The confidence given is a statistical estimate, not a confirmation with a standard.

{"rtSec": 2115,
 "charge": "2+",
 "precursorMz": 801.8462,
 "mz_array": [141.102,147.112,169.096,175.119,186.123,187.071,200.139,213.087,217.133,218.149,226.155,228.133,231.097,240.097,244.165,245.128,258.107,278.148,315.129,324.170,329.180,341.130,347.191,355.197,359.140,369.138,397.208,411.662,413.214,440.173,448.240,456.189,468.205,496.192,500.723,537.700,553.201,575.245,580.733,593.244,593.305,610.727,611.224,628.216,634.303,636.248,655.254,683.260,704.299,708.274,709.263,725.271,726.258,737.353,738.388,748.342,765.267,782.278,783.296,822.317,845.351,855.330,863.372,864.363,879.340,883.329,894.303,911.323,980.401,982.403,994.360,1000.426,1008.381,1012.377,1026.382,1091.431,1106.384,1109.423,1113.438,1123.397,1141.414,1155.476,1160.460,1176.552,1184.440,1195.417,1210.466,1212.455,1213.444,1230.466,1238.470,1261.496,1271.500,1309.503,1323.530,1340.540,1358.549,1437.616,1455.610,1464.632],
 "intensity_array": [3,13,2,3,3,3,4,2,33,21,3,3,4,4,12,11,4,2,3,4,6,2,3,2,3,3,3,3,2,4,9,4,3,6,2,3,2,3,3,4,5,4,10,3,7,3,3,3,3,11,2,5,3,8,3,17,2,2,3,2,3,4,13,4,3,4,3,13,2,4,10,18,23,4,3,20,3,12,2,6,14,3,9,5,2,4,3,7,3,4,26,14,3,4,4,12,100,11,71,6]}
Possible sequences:
* FPPTC(cam)HDNGETEAK: 99%
Modifications: carbamidomethylation on C5
Chemical formula: C67H99N19O25S
Theoretical neutral mass: 1601.6780 Da
Error: -0.1 ppm
Share of listed intensity explained: 54%
Backbone bonds with an ion: 12 of 13
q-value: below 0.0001
Stretches of unproven order: G9-E10
What each peak is: 147.112 [y1], 187.071 [int GE], 200.139 [y2-H2O], 213.087 [int ET-H2O], 217.133 [a2], 218.149 [y2], 231.097 [int ET], 245.128 [b2], 324.170 [b3-H2O], 329.180 [y3-H2O], 347.191 [y3], 448.240 [y4], 456.189 [int PPTC(cam)], 496.192 [int PTC(cam)H], 500.723 [y9++], 580.733 [y10++], 593.244 [int PPTC(cam)H], 611.224 [int PTC(cam)HD], 634.303 [y6], 708.274 [int PPTC(cam)HD], 748.342 [y7], 863.372 [y8], 1000.426 [y9], 1160.460 [y10], 1261.496 [y11], 1340.540 [y12-H2O], 1358.549 [y12], 1455.610 [y13]

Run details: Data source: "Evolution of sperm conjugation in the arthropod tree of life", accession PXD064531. Experimental condition: organism: Cuerna striata; material: spermatostyles (pooled from several males); extract: SDS-PAGE gel slice, in-gel tryptic digest; fraction: gel slice 4. Proteolytic enzyme: trypsin. Note that the instrument was Orbitrap Fusion Lumos.